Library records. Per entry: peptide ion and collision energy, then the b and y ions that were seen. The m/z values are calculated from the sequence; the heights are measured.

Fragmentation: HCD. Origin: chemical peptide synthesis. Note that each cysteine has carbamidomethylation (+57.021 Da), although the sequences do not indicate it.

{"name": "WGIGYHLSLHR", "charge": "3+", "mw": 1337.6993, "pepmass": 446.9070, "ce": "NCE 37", "mz": [175.1190, 244.1080, 256.6506, 312.1779, 381.7221, 414.2136, 425.2619, 463.2538, 491.7645, 512.2939, 548.3065, 576.8173, 625.3780, 762.4370, 925.5002, 982.5217], "ab": [58.8, 7.3, 0.6, 20.7, 36.1, 3.5, 14.9, 3.7, 8.2, 100.0, 2.6, 4.3, 90.5, 33.4, 3.8, 15.2], "annotation": ["y1", "b2", "y4 2+", "y2", "y6 2+", "b4", "y3", "y7 2+", "y8 2+", "y4", "y9 2+", "y10 2+", "y5", "y6", "y7", "y8"]}

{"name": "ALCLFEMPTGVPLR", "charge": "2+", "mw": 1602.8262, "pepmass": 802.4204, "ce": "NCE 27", "mz": [175.1190, 185.1284, 345.1591, 370.2267, 385.2558, 458.2432, 484.3242, 500.2682, 541.3456, 605.3116, 642.3933, 710.3598, 734.3542, 739.4461, 865.3947, 870.4866, 999.5292, 1146.5975, 1219.5850, 1259.6816, 1419.7123], "ab": [3.9, 5.4, 43.8, 1.0, 45.6, 12.2, 2.4, 1.7, 4.6, 7.7, 3.0, 5.6, 13.2, 100.0, 8.1, 42.9, 53.1, 60.2, 4.9, 24.1, 6.4], "annotation": ["y1", "b2", "b3", "y7 2+", "y3", "b4", "y4", "y9 2+", "y5", "b5", "y6", "y12 2+", "b6", "y7", "b7", "y8", "y9", "y10", "b11", "y11", "y12"]}

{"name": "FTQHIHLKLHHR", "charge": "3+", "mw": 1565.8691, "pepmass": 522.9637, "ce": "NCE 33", "mz": [175.1190, 225.1220, 249.1234, 312.1779, 345.7115, 402.2536, 439.2376, 449.2368, 470.7830, 527.3251, 562.3209, 595.8545, 627.3250, 659.8838, 690.4158, 710.4077, 764.3839, 803.4999, 940.5588], "ab": [90.6, 18.5, 19.0, 32.8, 28.2, 20.1, 28.4, 61.4, 52.4, 35.0, 69.3, 100.0, 15.3, 55.1, 63.7, 72.3, 14.2, 27.3, 55.8], "annotation": ["y1", "y3 2+", "b2", "y2", "y5 2+", "y6 2+", "b7 2+", "y3", "y7 2+", "y8 2+", "y4", "y9 2+", "b5", "y10 2+", "y5", "y11 2+", "b6", "y6", "y7"]}

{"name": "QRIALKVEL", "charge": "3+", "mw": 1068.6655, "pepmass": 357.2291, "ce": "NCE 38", "mz": [132.1019, 285.1670, 291.6897, 398.2510, 469.2881, 488.3079, 582.3722], "ab": [100.0, 66.1, 6.9, 19.5, 22.6, 15.9, 77.8], "annotation": ["y1", "b2", "b5 2+", "b3", "b4", "y4", "b5"]}

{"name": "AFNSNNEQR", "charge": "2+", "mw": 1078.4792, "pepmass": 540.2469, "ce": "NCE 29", "mz": [175.1190, 219.1128, 303.1775, 333.1557, 431.1941, 504.7283, 546.2631, 660.3060, 747.3380, 861.3809], "ab": [24.6, 36.2, 32.0, 5.7, 7.8, 5.3, 16.3, 24.9, 54.4, 100.0], "annotation": ["y1", "b2", "y2", "b3", "y7 2+", "y8 2+", "y4", "y5", "y6", "y7"]}

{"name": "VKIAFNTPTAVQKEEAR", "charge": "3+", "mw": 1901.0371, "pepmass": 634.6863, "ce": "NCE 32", "mz": [175.1190, 188.1030, 228.1707, 246.1561, 316.6718, 341.2547, 375.1987, 380.7010, 412.2918, 430.2352, 465.7538, 504.2412, 516.2776, 522.2979, 559.3602, 564.8040, 615.3279, 632.3362, 672.3493, 745.8835, 760.3948, 774.4509, 781.4021, 828.9514, 837.9441, 859.4632, 901.9916, 930.5003, 972.5513, 1031.5480, 1043.5884, 1128.6007, 1142.6569, 1229.6484, 1270.7155, 1343.6914, 1490.7598], "ab": [15.8, 8.4, 77.3, 36.7, 4.0, 35.0, 12.9, 3.2, 8.7, 9.8, 6.4, 25.4, 5.1, 1.4, 3.9, 80.3, 38.0, 36.3, 33.2, 57.7, 42.8, 4.4, 89.7, 13.1, 84.1, 24.8, 4.7, 16.3, 2.4, 12.6, 7.4, 100.0, 2.4, 11.8, 1.5, 6.8, 1.5], "annotation": ["y1", "y3 2+", "b2", "y2", "y5 2+", "b3", "y3", "y6 2+", "b4", "y7 2+", "y8 2+", "y4", "y9 2+", "b10 2+", "b5", "y10 2+", "y11 2+", "y5", "y12 2+", "y13 2+", "y6", "b7", "y14 2+", "b15 2+", "y15 2+", "y7", "y16 2+", "y8", "b9", "y9", "b10", "y10", "b11", "y11", "b12", "y12", "y13"]}

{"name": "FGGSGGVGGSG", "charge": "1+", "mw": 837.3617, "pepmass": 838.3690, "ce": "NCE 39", "mz": [163.0713, 205.0972, 220.0928, 262.1186, 277.1143, 349.1506, 376.1827, 406.1721, 433.2041, 463.1936, 490.2256, 562.2620, 619.2834], "ab": [54.8, 100.0, 25.3, 76.0, 28.0, 24.9, 16.8, 18.7, 7.0, 35.2, 3.2, 6.7, 2.8], "annotation": ["y2", "b2", "y3", "b3", "y4", "b4", "y5", "b5", "y6", "b6", "y7", "b7", "b8"]}

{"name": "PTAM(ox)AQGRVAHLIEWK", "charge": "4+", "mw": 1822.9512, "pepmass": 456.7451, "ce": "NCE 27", "mz": [147.1128, 199.1077, 333.1921, 344.7050, 379.5258, 413.2345, 417.2205, 454.9152, 462.2347, 464.7371, 469.9334, 497.9294, 500.2556, 518.9452, 542.6242, 568.7851, 575.3188, 576.3068, 604.8486, 625.3271, 668.8779, 688.4028, 704.3964, 777.9141, 999.5040], "ab": [65.1, 23.0, 69.7, 20.2, 34.0, 11.2, 20.6, 6.0, 25.8, 9.1, 6.8, 39.0, 40.4, 20.4, 74.5, 93.8, 56.4, 100.0, 19.4, 37.2, 14.8, 25.9, 37.4, 36.8, 8.3], "annotation": ["y1", "b2", "y2", "y5 2+", "b11 3+", "y6 2+", "b12 3+", "b13 3+", "y3", "b9 2+", "y12 3+", "b14 3+", "b10 2+", "y13 3+", "y14 3+", "b11 2+", "y4", "y15 3+", "y10 2+", "b12 2+", "y11 2+", "y5", "y12 2+", "y13 2+", "b10"]}

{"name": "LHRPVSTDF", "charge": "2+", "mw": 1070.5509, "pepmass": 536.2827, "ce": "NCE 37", "mz": [166.0863, 251.1503, 281.1132, 302.1899, 345.7059, 396.2298, 407.2514, 453.7432, 469.1929, 479.7407, 504.3041, 603.3726, 665.3141, 690.4045, 791.4523, 821.4152, 906.4792, 958.4741], "ab": [100.0, 58.4, 50.4, 16.4, 19.6, 6.4, 49.8, 24.8, 2.5, 27.6, 4.0, 29.6, 11.8, 19.3, 16.8, 66.4, 86.5, 25.1], "annotation": ["y1", "b2", "y2", "b5 2+", "b6 2+", "b7 2+", "b3", "b8 2+", "y4", "y8 2+", "b4", "b5", "y6", "b6", "b7", "y7", "b8", "y8"]}

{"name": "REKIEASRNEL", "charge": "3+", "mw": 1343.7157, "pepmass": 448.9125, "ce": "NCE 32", "mz": [132.1019, 207.6266, 264.1686, 286.1510, 328.6899, 364.2085, 414.2459, 485.7751, 527.3300, 531.2885, 542.7965, 607.3178, 618.3206, 656.3726, 689.3577, 818.4003, 931.4843], "ab": [15.4, 2.1, 22.8, 18.3, 18.6, 5.9, 74.7, 6.9, 16.6, 6.2, 11.2, 36.5, 50.7, 8.6, 100.0, 82.2, 6.5], "annotation": ["y1", "b3 2+", "b4 2+", "b2", "b5 2+", "b6 2+", "b3", "b8 2+", "b4", "y4", "b9 2+", "b10 2+", "y5", "b5", "y6", "y7", "y8"]}